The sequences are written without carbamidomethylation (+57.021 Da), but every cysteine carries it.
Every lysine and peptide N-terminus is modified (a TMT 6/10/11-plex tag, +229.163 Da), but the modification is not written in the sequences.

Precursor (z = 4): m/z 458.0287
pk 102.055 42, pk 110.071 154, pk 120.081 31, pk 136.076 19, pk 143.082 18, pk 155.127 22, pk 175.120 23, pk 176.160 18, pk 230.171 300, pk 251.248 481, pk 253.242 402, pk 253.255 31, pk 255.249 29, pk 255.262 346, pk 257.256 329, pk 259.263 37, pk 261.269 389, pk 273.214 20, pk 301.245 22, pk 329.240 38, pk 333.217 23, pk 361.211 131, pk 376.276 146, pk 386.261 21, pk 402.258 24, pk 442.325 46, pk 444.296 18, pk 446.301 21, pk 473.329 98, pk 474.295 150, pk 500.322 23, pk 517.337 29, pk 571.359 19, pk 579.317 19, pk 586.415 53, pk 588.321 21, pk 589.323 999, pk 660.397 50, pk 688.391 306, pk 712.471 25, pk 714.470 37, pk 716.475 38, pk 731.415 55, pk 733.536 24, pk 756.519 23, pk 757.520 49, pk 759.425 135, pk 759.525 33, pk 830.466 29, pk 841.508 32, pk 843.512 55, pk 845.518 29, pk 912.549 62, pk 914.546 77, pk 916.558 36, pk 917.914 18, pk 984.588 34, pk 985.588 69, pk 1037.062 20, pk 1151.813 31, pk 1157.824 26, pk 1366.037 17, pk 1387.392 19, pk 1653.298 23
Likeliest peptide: MLDVAAEHKK (99%)
Calculated monoisotopic mass: 1828.0849 Da; From protein: Kinesin-like protein 6 (MGAL_10B076304, A0A8B6FW02); Protein's organism: Mytilus galloprovincialis; Measured neutral mass: 1828.086 Da; Residues whose order the peaks leave open: E7-H8
Assigned peaks: 589.323 -> b3, 688.391 -> b4, 230.171 -> tag ion, 110.071 -> immonium H, 474.295 -> b2, 376.276 -> y1, 759.425 -> b5, 361.211 -> b1, 660.397 -> a4, 102.055 -> immonium E, 830.466 -> b6, 733.536 -> y2, 333.217 -> a1, 500.322 -> y4++, 446.301 -> a2, 571.359 -> y6++

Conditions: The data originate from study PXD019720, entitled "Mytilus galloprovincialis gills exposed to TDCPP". Sample from Mytilus galloprovincialis. Conditions of this sample: run type: fraction series; material: gills; mixed conditions: control, solvent control (acetone) and TDCPP 10 µg/L at 7 and 28 days; extract: high pH reversed-phase peptide fraction; fraction: fraction 6. Digestion was done with trypsin. Data were collected on LTQ Orbitrap Elite.